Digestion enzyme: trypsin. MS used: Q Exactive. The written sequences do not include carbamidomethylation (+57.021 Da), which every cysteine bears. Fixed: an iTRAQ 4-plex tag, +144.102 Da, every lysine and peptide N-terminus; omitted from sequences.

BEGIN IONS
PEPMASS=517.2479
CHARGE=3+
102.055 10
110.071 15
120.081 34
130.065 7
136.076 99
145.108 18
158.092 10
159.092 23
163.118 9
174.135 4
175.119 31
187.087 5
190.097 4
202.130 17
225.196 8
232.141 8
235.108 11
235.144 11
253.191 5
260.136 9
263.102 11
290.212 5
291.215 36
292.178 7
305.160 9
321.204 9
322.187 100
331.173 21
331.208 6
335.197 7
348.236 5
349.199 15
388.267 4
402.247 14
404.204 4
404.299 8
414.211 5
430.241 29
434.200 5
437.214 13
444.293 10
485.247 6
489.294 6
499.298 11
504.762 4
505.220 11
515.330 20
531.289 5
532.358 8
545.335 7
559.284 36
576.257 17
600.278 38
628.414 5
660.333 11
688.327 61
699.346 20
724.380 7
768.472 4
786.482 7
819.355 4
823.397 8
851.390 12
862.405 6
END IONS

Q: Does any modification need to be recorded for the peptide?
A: Yep: deamidation on N1.

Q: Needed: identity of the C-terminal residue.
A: The residue is arginine (R).

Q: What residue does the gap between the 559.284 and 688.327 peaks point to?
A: A gap of 129.043 fits glutamate (E), residue mass 129.043.

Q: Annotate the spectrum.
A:
| m/z | ion |
|---|---|
| 175.12 | y1 +R |
| 322.19 | y2 +F |
| 437.21 | y3 +D |
| 600.28 | y4 +Y |
| 699.35 | y5 +V |
| 862.41 | y6 +Y |
| 260.14 | b1 +N[Deamidated] |
| 331.17 | b2 +A |
| 430.24 | b3 +V |
| 559.28 | b4 +E |
| 688.33 | b5 +E |
| 851.39 | b6 +Y |
| 158.09 | y1-NH3 |
| 305.16 | y2-NH3 |
| 232.14 | a1 |
| 402.25 | a3 |
| 531.29 | a4 |
| 660.33 | a5 |
| 823.40 | a6 |
| 235.11 | internal-DF-CO |
| 263.10 | internal-DF |
| 102.06 | imm. E |
| 120.08 | imm. F |
| 136.08 | imm. Y |
| 145.11 | whole tag |

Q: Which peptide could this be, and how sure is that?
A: N[Deamidated]AVEEYVYDFR - 99%

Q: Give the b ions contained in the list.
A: b1, b2, b3, b4, b5 and b6.